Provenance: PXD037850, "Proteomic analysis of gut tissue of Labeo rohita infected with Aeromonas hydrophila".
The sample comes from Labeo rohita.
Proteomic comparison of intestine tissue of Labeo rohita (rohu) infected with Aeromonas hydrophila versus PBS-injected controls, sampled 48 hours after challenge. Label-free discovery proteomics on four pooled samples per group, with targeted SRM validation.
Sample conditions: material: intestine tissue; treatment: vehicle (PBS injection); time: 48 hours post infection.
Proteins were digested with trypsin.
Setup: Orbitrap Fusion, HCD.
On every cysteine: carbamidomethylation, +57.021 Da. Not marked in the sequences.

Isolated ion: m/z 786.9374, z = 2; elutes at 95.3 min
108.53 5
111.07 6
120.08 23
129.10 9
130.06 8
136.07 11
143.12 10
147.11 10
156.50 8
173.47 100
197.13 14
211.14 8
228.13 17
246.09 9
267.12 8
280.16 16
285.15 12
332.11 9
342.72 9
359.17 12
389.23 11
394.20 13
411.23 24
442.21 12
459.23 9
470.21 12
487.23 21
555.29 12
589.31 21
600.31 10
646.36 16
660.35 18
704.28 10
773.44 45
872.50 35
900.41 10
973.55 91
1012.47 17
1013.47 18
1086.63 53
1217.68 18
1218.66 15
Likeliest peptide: AGLNMLTVLAAEELK, 0.99
Modifications: none | Theoretical neutral mass: 1571.8593 Da | Bonds covered: 9 of 14 | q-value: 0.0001 | Precursor neutral mass: 1571.860 Da
Annotation:
147.11	y1
389.23	y3
589.31	y5
660.35	y6
773.44	y7
872.50	y8
973.55	y9
1086.63	y10
1217.68	y11
487.23	b5
600.31	b6
129.10	y1-H2O
470.21	b5-NH3
228.13	int LN
246.09	int NM
285.15	int GLN